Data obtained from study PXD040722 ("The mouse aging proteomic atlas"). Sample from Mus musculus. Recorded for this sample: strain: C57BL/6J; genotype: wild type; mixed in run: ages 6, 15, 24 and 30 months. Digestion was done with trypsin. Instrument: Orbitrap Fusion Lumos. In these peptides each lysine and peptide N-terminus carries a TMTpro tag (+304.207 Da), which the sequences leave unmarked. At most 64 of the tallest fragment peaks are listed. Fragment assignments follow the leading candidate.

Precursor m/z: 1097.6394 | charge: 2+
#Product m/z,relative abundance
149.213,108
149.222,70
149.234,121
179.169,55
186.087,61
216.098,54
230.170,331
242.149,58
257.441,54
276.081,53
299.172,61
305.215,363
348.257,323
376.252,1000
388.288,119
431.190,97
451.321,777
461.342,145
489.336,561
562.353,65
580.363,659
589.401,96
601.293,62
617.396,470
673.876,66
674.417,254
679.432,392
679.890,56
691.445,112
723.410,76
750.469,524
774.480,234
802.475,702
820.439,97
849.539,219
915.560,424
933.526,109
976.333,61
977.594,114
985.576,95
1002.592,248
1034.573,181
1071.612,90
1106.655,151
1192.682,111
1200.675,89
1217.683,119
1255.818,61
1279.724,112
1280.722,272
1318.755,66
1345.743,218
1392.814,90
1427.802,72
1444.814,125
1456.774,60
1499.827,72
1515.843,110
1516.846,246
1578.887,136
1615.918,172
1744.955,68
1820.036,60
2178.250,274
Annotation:
| m/z | ion |
|---|---|
| 186.09 | int(QG) |
| 216.10 | int(SQ) |
| 242.15 | int(LQ) |
| 299.17 | int(LQG) |
| 305.22 | intact tag |
| 348.26 | a(1) |
| 376.25 | b(1) |
| 431.19 | int(SSQQ) |
| 451.32 | y(1) |
| 461.34 | a(2) |
| 489.34 | b(2) |
| 562.35 | y(2)-H2O |
| 580.36 | y(2) |
| 589.40 | a(3) |
| 617.40 | b(3) |
| 674.42 | b(4) |
| 679.43 | y(3) |
| 750.47 | y(4) |
| 774.48 | a(5) |
| 802.48 | b(5) |
| 849.54 | y(5) |
| 915.56 | b(6) |
| 977.59 | y(6) |
| 1002.59 | b(7) |
| 1071.61 | b(8)-H2O |
| 1192.68 | y(8) |
| 1217.68 | b(9) |
| 1279.72 | y(9) |
| 1345.74 | b(10) |
| 1392.81 | y(10) |
| 1444.81 | b(11) |
| 1515.84 | b(12) |
Leading candidate: ALQGQISSQQVAVEK - 99%
Elemental formula: C83[13C]14H166N22[15N]4O30
Mass error: +1.3 ppm
Share of listed intensity explained: 71%
Cleavages seen: 13 of 14
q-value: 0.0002
Organism: Mus musculus
Residues the ladder does not order: S8-Q9